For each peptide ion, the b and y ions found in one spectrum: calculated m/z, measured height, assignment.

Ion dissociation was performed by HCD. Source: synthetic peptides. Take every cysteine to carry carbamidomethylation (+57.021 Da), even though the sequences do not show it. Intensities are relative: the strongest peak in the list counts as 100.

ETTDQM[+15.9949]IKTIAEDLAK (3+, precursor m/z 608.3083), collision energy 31
m/z 147.1128 (50) y1
m/z 218.1499 (31) y2
m/z 231.0975 (16) b2
m/z 331.2340 (20) y3
m/z 380.2160 (3) y7++
m/z 446.2609 (20) y4
m/z 494.7873 (22) y9++
m/z 551.3293 (8) y10++
m/z 575.3035 (20) y5
m/z 624.8470 (39) y11++
m/z 646.3406 (100) y6
m/z 688.8763 (35) y12++
m/z 746.3898 (82) y13++
m/z 759.4247 (33) y7
m/z 796.9136 (75) y14++
m/z 803.3875 (5) b14++
m/z 847.4375 (14) y15++
m/z 860.4724 (56) y8
m/z 988.5673 (16) y9

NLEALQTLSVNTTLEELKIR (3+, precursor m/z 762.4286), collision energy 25
m/z 175.1190 (4) y1
m/z 228.1343 (72) b2
m/z 288.2030 (2) y2
m/z 357.1768 (37) b3
m/z 416.2980 (4) y3
m/z 428.2140 (36) b4
m/z 529.3820 (2) y4
m/z 541.2980 (15) b5
m/z 551.8270 (2) y9++
m/z 608.8484 (5) y10++
m/z 658.3826 (8) y11++
m/z 669.3566 (5) b6
m/z 701.8986 (27) y12++
m/z 758.4407 (28) y13++
m/z 770.4043 (4) b7
m/z 787.4672 (4) y6
m/z 808.9645 (56) y14++
m/z 872.9938 (75) y15++
m/z 883.4883 (2) b8
m/z 900.5513 (3) y7
m/z 929.5358 (56) y16++
m/z 965.0544 (77) y17++
m/z 1001.5990 (4) y8
m/z 1029.5757 (100) y18++
m/z 1216.6896 (9) y10

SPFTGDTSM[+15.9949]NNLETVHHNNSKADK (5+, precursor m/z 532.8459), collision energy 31
m/z 147.1128 (30) y1
m/z 185.0921 (43) b2
m/z 262.1397 (10) y2
m/z 332.1605 (20) b3
m/z 333.1768 (21) y3
m/z 417.5461 (9) y11+++
m/z 433.2082 (20) b4
m/z 457.2279 (33) y8++
m/z 460.5602 (19) y12+++
m/z 490.2296 (31) b5
m/z 498.2549 (43) y13+++
m/z 525.7574 (57) y9++
m/z 536.2692 (22) y14+++
m/z 574.2836 (37) y15+++
m/z 575.2916 (32) y10++
m/z 605.2566 (44) b6
m/z 623.2953 (36) y16+++
m/z 625.8154 (90) y11++
m/z 690.3367 (100) y12++
m/z 706.3043 (30) b7
m/z 746.8788 (62) y13++
m/z 803.9003 (34) y14++
m/z 860.9217 (30) y15++
m/z 913.4486 (15) y8

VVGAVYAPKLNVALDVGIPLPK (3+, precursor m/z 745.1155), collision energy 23
m/z 147.1128 (8) y1
m/z 199.1441 (42) b2
m/z 244.1656 (25) y2
m/z 256.1656 (19) b3
m/z 284.1969 (3) y5++
m/z 327.2027 (62) b4
m/z 426.2711 (48) b5
m/z 454.3024 (33) y4
m/z 476.2973 (5) y9++
m/z 556.8268 (6) b11++
m/z 567.3865 (11) y5
m/z 589.3344 (18) b6
m/z 606.3610 (16) b12++
m/z 624.4079 (58) y6
m/z 641.8795 (28) b13++
m/z 660.3715 (25) b7
m/z 698.4216 (18) b14++
m/z 723.4763 (20) y7
m/z 755.9351 (42) b15++
m/z 787.4874 (36) y15++
m/z 805.4692 (13) b16++
m/z 823.0060 (29) y16++
m/z 833.9800 (12) b17++
m/z 838.5033 (55) y8
m/z 890.5220 (10) b18++
m/z 904.5377 (100) y17++
m/z 951.5873 (28) y9
m/z 954.0718 (49) y18++
m/z 989.5904 (9) y19++
m/z 1018.1011 (100) y20++
m/z 1022.6245 (13) y10
m/z 1282.7518 (8) b13

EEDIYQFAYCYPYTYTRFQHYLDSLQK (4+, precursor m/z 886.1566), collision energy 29
m/z 147.1128 (5) y1
m/z 259.0925 (8) b2
m/z 275.1714 (5) y2
m/z 374.1194 (23) b3
m/z 388.2554 (3) y3
m/z 475.2875 (19) y4
m/z 487.2035 (7) b4
m/z 590.3144 (5) y5
m/z 650.2668 (5) b5
m/z 687.3461 (16) y16+++
m/z 703.3985 (5) y6
m/z 717.8781 (2) y11++
m/z 741.7005 (6) y17+++
m/z 768.4019 (2) y12++
m/z 778.3254 (5) b6
m/z 795.0441 (3) y18+++
m/z 849.3985 (6) y19+++
m/z 849.9335 (6) y13++
m/z 866.4618 (8) y7
m/z 873.0775 (5) y20+++
m/z 900.4574 (11) y14++
m/z 922.1003 (7) y21+++
m/z 925.3938 (4) b7
m/z 964.7865 (3) y22+++
m/z 981.9891 (10) y15++
m/z 996.4309 (4) b8
m/z 1003.5208 (4) y8
m/z 1019.1410 (3) y23+++
m/z 1030.5154 (100) y16++
m/z 1112.0471 (23) y17++
m/z 1192.0624 (25) y18++
m/z 1273.5941 (16) y19++
m/z 1309.1127 (11) y20++
m/z 1382.6469 (12) y21++

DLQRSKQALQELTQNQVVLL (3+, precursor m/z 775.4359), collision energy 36
m/z 132.1019 (23) y1
m/z 229.1183 (28) b2
m/z 245.1860 (100) y2
m/z 344.2544 (4) y3
m/z 428.7354 (4) b7++
m/z 513.2780 (15) b4
m/z 520.7960 (9) b9++
m/z 584.8253 (10) b10++
m/z 600.3100 (14) b5
m/z 649.3466 (32) b11++
m/z 705.8886 (41) b12++
m/z 728.4050 (13) b6
m/z 756.4125 (44) b13++
m/z 820.4418 (48) b14++
m/z 856.4636 (10) b7
m/z 877.4632 (35) b15++
m/z 927.5007 (19) b8
m/z 941.4925 (71) b16++
m/z 991.0267 (9) b17++
m/z 1040.5609 (17) b18++
m/z 1040.5847 (17) b9
m/z 1168.6433 (7) b10
m/z 1297.6859 (7) b11

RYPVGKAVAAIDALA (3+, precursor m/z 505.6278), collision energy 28
m/z 203.1390 (5) y2
m/z 274.1761 (1) y3
m/z 320.1717 (7) b2
m/z 386.7269 (1) b7++
m/z 436.2610 (2) b8++
m/z 471.7796 (11) b9++
m/z 471.7846 (11) y10++
m/z 507.2982 (9) b10++
m/z 516.2929 (11) b4
m/z 549.8295 (1) y12++
m/z 563.8402 (9) b11++
m/z 573.3143 (3) b5
m/z 573.3243 (3) y6
m/z 598.3559 (3) y13++
m/z 621.3537 (100) b12++
m/z 644.3614 (2) y7
m/z 656.8723 (17) b13++
m/z 701.4093 (5) b6
m/z 713.4142 (4) b14++
m/z 772.4464 (5) b7
m/z 871.5148 (4) b8
m/z 942.5519 (3) b9
m/z 942.5618 (3) y10
m/z 1241.7001 (2) b12

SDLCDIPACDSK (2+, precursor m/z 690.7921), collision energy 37
m/z 147.1128 (6) y1
m/z 203.0663 (14) b2
m/z 234.1448 (15) y2
m/z 316.1503 (12) b3
m/z 339.1498 (1) y6++
m/z 349.1718 (9) y3
m/z 476.1810 (2) b4
m/z 509.2024 (20) y4
m/z 580.2396 (13) y5
m/z 591.2079 (5) b5
m/z 677.2923 (100) y6
m/z 790.3763 (13) y7
m/z 905.4033 (8) y8
m/z 1065.4340 (5) y9

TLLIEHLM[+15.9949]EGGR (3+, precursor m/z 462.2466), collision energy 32
m/z 175.1190 (7) y1
m/z 215.1390 (70) b2
m/z 232.1404 (3) y2
m/z 289.1619 (20) y3
m/z 328.2231 (6) b3
m/z 339.6656 (1) y6++
m/z 408.1951 (90) y7++
m/z 418.2045 (20) y4
m/z 472.7164 (47) y8++
m/z 529.2584 (60) y9++
m/z 565.2399 (35) y5
m/z 577.2997 (4) b10++
m/z 585.8004 (100) y10++
m/z 642.3425 (6) y11++
m/z 678.3239 (40) y6
m/z 815.3829 (23) y7
m/z 944.4254 (27) y8
m/z 1057.5095 (2) y9

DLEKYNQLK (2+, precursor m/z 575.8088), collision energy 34
m/z 147.1128 (60) y1
m/z 229.1183 (81) b2
m/z 260.1969 (31) y2
m/z 333.1845 (1) y5++
m/z 358.1609 (15) b3
m/z 382.1847 (6) b6++
m/z 388.2554 (11) y3
m/z 397.2320 (28) y6++
m/z 446.2140 (7) b7++
m/z 461.7533 (27) y7++
m/z 486.2558 (7) b4
m/z 502.2984 (36) y4
m/z 518.2953 (33) y8++
m/z 649.3192 (15) b5
m/z 665.3617 (100) y5
m/z 763.3621 (15) b6
m/z 793.4567 (71) y6
m/z 891.4207 (19) b7
m/z 922.4993 (59) y7
m/z 1004.5048 (5) b8
m/z 1035.5834 (1) y8

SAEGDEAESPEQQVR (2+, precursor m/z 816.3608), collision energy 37
m/z 159.0764 (47) b2
m/z 175.1190 (28) y1
m/z 274.1874 (13) y2
m/z 288.1190 (11) b3
m/z 345.1405 (6) b4
m/z 402.2459 (12) y3
m/z 460.1674 (9) b5
m/z 530.3045 (23) y4
m/z 659.3471 (9) y5
m/z 756.3999 (97) y6
m/z 843.4319 (100) y7
m/z 972.4745 (70) y8
m/z 1043.5116 (59) y9
m/z 1172.5542 (23) y10
m/z 1287.5812 (16) y11
m/z 1344.6027 (28) y12
m/z 1473.6453 (5) y13

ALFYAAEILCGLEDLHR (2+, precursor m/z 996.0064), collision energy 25
m/z 175.1190 (39) y1
m/z 312.1779 (25) y2
m/z 332.1969 (25) b3
m/z 495.2602 (19) b4
m/z 540.2889 (22) y4
m/z 566.2973 (38) b5
m/z 637.3344 (21) b6
m/z 669.3315 (32) y5
m/z 748.8799 (18) y13++
m/z 766.3770 (45) b7
m/z 782.4155 (16) y6
m/z 830.4116 (30) y14++
m/z 839.4370 (42) y7
m/z 879.4611 (74) b8
m/z 903.9458 (27) y15++
m/z 992.5452 (28) b9
m/z 999.4677 (100) y8
m/z 1112.5518 (98) y9
m/z 1225.6357 (61) y10
m/z 1354.6783 (55) y11
m/z 1425.7155 (51) y12
m/z 1496.7526 (39) y13

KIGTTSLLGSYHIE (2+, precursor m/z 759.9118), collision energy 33
m/z 148.0604 (95) y1
m/z 242.1863 (30) b2
m/z 261.1445 (36) y2
m/z 398.2034 (86) y3
m/z 561.2667 (12) y4
m/z 629.8431 (100) b12++
m/z 701.4192 (18) b7
m/z 705.3203 (50) y6
m/z 814.5033 (18) b8
m/z 818.4043 (47) y7
m/z 931.4883 (14) y8
m/z 958.5568 (31) b10
m/z 1018.5204 (27) y9
m/z 1119.5681 (32) y10
m/z 1121.6201 (87) b11
m/z 1277.6372 (66) y12
m/z 1390.7213 (18) y13